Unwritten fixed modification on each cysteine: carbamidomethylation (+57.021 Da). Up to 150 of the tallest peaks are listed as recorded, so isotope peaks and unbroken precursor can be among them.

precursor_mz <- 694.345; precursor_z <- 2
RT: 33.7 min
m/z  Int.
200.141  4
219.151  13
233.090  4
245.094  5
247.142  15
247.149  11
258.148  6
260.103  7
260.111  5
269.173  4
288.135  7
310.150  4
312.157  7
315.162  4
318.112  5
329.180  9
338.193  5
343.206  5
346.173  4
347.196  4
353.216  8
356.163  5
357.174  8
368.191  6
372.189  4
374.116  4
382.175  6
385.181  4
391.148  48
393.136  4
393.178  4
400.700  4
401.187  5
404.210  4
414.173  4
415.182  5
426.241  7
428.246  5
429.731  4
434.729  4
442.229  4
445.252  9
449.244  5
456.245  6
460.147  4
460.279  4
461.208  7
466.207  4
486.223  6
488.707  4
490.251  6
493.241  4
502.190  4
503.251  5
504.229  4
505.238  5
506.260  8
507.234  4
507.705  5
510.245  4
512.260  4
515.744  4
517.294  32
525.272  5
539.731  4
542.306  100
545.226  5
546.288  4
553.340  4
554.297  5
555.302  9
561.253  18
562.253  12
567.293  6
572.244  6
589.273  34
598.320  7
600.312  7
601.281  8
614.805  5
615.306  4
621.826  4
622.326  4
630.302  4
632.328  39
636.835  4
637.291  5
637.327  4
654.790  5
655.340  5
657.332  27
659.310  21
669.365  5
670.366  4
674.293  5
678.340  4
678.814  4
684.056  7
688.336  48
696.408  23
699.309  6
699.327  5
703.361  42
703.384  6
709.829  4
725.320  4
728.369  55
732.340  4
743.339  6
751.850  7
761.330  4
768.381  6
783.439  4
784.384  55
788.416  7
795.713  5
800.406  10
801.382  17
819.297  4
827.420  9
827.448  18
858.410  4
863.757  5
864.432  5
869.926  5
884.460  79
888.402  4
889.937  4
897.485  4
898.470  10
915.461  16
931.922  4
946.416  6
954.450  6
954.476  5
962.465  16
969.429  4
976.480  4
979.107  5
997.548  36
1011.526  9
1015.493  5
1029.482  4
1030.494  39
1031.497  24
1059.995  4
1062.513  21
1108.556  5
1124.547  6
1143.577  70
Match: MMQLGVADPAGAAR (0.99)
PTMs: none
Elemental formula: C57H98N18O18S2
Monoisotopic mass: 1386.6748 Da
Bond coverage: 7 of 13
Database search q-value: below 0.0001
Source protein: Major facilitator superfamily transporter (CCNA_03831, A0A0H3CDB1)
Protein positions: 469-482
Precursor neutral mass: 1386.675 Da
Residues whose order the peaks leave open: M1-Q3, A10-R14
Annotated peaks: internal PAGAA 368.191; b3-NH3+ 374.116; b3+ 391.148; y5+ 445.252; b4-H2O+ 486.223; b4+ 504.229; y6+ 542.306; y12-H2O++ 554.297; b5+ 561.253; b5+ M+1 562.253; y7+ 657.332; y8+ 728.369; y10+ 884.460; y11+ 997.548

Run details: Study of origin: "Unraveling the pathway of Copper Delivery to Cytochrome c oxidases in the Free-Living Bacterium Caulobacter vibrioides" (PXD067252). The sample derives from Caulobacter vibrioides NA1000. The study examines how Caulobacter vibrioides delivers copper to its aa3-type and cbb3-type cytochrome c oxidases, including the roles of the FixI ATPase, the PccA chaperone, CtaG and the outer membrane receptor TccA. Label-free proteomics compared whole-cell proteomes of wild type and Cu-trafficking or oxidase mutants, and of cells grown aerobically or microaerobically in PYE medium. Sample details: strain: NA1000; material: whole cells. The peptides result from digestion with trypsin. Instrument of acquisition: timsTOF Pro.